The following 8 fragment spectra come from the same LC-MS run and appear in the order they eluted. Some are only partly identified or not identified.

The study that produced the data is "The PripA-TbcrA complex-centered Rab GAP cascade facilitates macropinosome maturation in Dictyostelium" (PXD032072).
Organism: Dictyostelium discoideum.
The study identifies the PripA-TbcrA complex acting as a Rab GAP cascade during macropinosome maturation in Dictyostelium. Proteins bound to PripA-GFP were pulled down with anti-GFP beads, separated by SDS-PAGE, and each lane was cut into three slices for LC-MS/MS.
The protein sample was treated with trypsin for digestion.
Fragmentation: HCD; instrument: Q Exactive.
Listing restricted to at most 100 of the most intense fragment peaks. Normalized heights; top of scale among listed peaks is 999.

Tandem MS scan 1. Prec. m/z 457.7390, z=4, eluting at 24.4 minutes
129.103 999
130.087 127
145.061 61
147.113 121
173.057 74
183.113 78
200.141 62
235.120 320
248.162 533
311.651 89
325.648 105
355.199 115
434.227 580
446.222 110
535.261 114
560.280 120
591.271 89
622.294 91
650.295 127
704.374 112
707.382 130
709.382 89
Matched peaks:
y1 147.113
y2 248.162
y4 434.227
y6 709.382
y6++ 355.199
b2 173.057
b6 650.295
b6++ 325.648
b8++ 446.222
b10++ 560.280
y1-H2O 129.103
y1-NH3 130.087
a2 145.061
a6 622.294
internal PH 235.120
internal PHIQVE 704.374
ID: DGDKPHIQVEFKGETK (confidence 90%)

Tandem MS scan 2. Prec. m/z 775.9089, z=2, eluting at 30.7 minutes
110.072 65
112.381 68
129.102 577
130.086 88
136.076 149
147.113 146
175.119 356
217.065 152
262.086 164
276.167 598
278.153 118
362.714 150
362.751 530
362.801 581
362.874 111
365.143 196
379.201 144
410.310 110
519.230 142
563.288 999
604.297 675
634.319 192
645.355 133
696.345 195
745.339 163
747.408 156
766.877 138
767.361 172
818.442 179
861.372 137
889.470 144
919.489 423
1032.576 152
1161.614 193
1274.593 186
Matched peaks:
y1 147.113
y2 278.153
y3 379.201
y5 563.288
y6 634.319
y7 747.408
y8 818.442
y9 919.489
y10 1032.576
y11 1161.614
y12++ 645.355
b2 262.086
b4 519.230
y1-H2O 129.102
y1-NH3 130.086
ID: M[+15.9949]NKELTALAPSTMK (confidence 99%)

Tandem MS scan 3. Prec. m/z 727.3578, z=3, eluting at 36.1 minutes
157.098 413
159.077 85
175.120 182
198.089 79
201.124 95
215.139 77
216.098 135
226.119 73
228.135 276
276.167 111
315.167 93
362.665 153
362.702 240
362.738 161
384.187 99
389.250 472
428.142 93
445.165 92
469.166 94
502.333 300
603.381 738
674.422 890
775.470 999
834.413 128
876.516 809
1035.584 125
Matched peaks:
y1 175.120
y2 276.167
y3 389.250
y4 502.333
y5 603.381
y6 674.422
y7 775.470
y8 876.516
b2 157.098
b3 228.135
b4 315.167
b5-H2O 384.187
internal AS 159.077
internal SQ-H2O 198.089
internal TI 215.139
internal SQ 216.098
internal SQND 445.165
ID: GVASSQNDQSGDGTTTATILTR (confidence 99%)

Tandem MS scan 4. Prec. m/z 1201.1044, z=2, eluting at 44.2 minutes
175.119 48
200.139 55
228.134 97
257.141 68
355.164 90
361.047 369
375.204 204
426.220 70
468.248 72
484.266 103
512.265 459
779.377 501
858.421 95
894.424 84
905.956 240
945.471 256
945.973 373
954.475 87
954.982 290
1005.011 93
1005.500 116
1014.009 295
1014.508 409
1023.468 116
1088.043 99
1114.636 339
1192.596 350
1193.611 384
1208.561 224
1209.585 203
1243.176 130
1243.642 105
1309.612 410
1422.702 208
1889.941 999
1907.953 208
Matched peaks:
y1 175.119
y7 779.377
y8 894.424
y9 1023.468
y11 1208.561
y12 1309.612
y13 1422.702
y17 1889.941
y17++ 945.471
y18++ 1014.009
b2 228.134
b3 375.204
b4 512.265
b10 1193.611
y18-H2O++ 1005.011
y18-NH3++ 1005.500
a2 200.139
a4 484.266
parent-NH3++ 1192.596
internal PEQ 355.164
internal PEQL 468.248
y17++ isotope 945.973
y18++ isotope 1014.508
ID: NLFHPEQLITGKEDAANNYAR (confidence 99%)

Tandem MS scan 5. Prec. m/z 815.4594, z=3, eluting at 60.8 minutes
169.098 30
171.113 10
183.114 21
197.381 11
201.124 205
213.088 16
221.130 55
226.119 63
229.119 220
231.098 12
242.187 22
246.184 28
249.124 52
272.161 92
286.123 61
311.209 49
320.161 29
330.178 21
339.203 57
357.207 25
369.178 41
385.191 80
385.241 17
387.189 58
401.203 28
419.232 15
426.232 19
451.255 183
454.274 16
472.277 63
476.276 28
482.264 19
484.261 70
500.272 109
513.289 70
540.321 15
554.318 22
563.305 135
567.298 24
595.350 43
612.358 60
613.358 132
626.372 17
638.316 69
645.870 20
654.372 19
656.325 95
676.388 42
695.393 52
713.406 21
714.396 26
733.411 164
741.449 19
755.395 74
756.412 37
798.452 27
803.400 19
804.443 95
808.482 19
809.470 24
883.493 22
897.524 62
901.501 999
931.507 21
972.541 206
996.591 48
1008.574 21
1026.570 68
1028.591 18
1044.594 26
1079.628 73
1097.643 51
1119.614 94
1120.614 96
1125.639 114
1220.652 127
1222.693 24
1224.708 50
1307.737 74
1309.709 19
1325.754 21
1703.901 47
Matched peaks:
y2 246.184
y4 476.276
y5 563.305
y6 676.388
y7 733.411
y8 804.443
y9 901.501
y9++ 451.255
y10 972.541
y11 1119.614
y12 1220.652
y17 1703.901
b2 229.119
b4 387.189
b5 500.272
b6 613.358
b7 741.449
b10 1026.570
b11 1125.639
b12 1224.708
b13 1325.754
y9-H2O 883.493
b4-H2O 369.178
b5-H2O 482.264
b6-H2O 595.350
b11-H2O++ 554.318
b13-H2O 1307.737
b13-H2O++ 654.372
a2 201.124
a5 472.277
a11 1097.643
internal AP 169.098
internal GI 171.113
internal ET-H2O 213.088
internal TF-CO 221.130
internal PAG 226.119
internal ET 231.098
internal IK 242.187
internal TF 249.124
internal TGI 272.161
internal PGM 286.123
internal TFA 320.161
internal PAGL 339.203
internal PGMV 385.191
internal ETGI 401.203
internal VTFA 419.232
internal PGMVV 484.261
y11 isotope 1120.614
ID: VETGIIKPGMVVTFAPAGLSTEVK (confidence 99%)

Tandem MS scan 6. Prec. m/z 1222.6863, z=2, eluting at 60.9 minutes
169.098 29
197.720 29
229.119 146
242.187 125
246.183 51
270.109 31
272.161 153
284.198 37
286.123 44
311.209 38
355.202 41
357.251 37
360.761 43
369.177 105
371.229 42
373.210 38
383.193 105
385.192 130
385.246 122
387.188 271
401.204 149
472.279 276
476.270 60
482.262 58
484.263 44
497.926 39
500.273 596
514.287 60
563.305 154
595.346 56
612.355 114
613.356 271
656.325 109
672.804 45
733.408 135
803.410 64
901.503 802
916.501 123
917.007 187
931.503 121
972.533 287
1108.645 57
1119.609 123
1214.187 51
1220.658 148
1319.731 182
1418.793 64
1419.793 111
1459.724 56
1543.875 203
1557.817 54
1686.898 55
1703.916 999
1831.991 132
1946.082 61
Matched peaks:
y2 246.183
y4 476.270
y5 563.305
y7 733.408
y9 901.503
y10 972.533
y11 1119.609
y12 1220.658
y13 1319.731
y14 1418.793
y17 1703.916
y18 1831.991
y18++ 916.501
b2 229.119
b4 387.188
b5 500.273
b6 613.356
b15 1543.875
y17-NH3 1686.898
b4-H2O 369.177
b5-H2O 482.262
b6-H2O 595.346
a5 472.279
internal AP 169.098
internal IK 242.187
internal TGI 272.161
internal GII 284.198
internal PGM 286.123
internal PGMV 385.192
internal TGII 385.246
internal ETGI 401.204
internal PGMVV 484.263
y18++ isotope 917.007
ID: VETGIIKPGMVVTFAPAGLSTEVK (confidence 99%)

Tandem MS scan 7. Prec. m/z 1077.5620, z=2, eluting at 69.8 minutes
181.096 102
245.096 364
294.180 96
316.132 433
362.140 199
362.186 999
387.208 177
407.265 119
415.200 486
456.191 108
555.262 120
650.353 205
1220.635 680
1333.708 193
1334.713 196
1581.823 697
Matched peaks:
y2 294.180
y3 407.265
y5 650.353
y11 1220.635
y12 1333.708
y14 1581.823
b5-H2O 456.191
b6-H2O 555.262
internal PM[+15.9949] 245.096
internal PM[+15.9949]A 316.132
internal PM[+15.9949]AV 415.200
y12 isotope 1334.713
ID: GTPM[+15.9949]AVTFIGNNTAIQDLFK (confidence 90%)

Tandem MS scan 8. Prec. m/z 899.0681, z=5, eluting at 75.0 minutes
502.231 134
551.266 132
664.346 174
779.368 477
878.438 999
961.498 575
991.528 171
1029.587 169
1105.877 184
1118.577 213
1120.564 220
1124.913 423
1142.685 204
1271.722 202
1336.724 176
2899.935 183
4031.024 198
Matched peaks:
b5 551.266
b6 664.346
b7 779.368
b8 878.438
b9 991.528
b10 1120.564
ID: LGEHNIDVLEGNEQFINAAKIITHPNFNGNTLDNDIM[+15.9949]LIK (confidence 50%); else LGEHNIDVLEGNEQFINAAKIITH[+15.9949]PNFNGNTLDNDIMLIK (confidence 5%); else anything else (confidence 45%)